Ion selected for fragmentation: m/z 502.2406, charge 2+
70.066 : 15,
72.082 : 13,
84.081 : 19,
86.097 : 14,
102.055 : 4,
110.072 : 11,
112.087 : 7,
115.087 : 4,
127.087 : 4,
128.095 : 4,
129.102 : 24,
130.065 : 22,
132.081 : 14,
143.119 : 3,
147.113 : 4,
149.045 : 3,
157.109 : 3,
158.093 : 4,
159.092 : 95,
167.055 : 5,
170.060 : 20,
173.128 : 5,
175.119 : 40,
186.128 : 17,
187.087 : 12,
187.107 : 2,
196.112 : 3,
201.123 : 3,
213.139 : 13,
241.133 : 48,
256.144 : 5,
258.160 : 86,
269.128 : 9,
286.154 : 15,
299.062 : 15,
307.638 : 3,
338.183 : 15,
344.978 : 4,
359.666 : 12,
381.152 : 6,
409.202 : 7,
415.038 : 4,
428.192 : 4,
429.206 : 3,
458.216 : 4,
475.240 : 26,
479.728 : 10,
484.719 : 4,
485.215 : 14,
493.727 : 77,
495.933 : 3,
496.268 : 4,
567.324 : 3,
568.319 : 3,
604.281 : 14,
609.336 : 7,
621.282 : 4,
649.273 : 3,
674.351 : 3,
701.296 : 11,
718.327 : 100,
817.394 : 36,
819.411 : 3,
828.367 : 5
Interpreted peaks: 718.33 (y5); 159.09 (imm(W)); 258.16 (a2); 493.73 (parent-NH3++); 175.12 (y1); 817.39 (y6); 475.24 (y3); 338.18 (y2); 286.15 (b2); 604.28 (y4); 72.08 (imm(V)); 359.67 (y5++); 701.30 (y5-NH3); 110.07 (imm(H)); 409.20 (y6++); 112.09 (imm(R-NH3)); 381.15 (internal NEH); 458.22 (y3-NH3); 102.06 (imm(E)); 158.09 (y1-NH3); 157.11 (y1-H2O); 649.27 (b5-NH3)
Candidate peptides:
1. WVNEHYR (high, 99%)
Share of listed intensity explained: 61%
Cleavages seen: 6 of 6
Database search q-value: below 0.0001
From protein: Ribonuclease J (rnj, Q0RDU7)
Protein's organism: Frankia alni
Observed mass: 1002.467 Da

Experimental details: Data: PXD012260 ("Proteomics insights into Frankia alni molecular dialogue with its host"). The analysed material came from Frankia alni ACN14a. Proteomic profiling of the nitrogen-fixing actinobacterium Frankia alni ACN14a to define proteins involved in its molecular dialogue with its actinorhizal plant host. Sample details: strain: ACN14a. Protease used: trypsin. Mass spectrometer: Q Exactive.